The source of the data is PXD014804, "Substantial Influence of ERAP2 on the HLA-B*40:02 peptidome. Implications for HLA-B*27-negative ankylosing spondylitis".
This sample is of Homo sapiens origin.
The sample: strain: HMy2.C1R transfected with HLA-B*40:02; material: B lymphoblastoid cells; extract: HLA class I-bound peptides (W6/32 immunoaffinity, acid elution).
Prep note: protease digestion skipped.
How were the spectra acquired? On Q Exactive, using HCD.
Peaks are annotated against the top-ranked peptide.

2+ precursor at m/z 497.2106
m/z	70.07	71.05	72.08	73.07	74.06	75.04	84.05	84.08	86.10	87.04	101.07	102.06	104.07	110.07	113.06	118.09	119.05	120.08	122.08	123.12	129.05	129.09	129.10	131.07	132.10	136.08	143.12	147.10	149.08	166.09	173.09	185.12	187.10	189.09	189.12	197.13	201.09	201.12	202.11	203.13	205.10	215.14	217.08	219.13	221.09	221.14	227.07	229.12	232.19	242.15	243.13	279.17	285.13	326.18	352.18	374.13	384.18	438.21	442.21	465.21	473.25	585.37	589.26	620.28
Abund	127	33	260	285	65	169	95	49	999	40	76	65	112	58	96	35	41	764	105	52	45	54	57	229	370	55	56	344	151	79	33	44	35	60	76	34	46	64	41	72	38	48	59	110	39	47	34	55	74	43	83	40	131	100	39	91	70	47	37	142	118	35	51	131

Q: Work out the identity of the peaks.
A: 132.10 y1 | 189.12 y2 | 326.18 y3 | 473.25 y4 | 620.28 y5 | 384.18 y6^2+ | 227.07 b2 | 374.13 b3 | 352.18 y6-CH4SO^2+ | 84.05 a1 | 465.21 precursor-CH4SO^2+ | 285.13 int(FH) | 86.10 Imm-L/I | 101.07 Imm-Q | 110.07 Imm-H | 120.08 Imm-F

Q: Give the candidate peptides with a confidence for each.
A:
1. [Gln->pyro-Glu]-QDFM[Oxidation]FHGI - 99%

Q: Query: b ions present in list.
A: b2 and b3.

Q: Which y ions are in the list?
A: y1, y2, y3, y4, y5 and y6.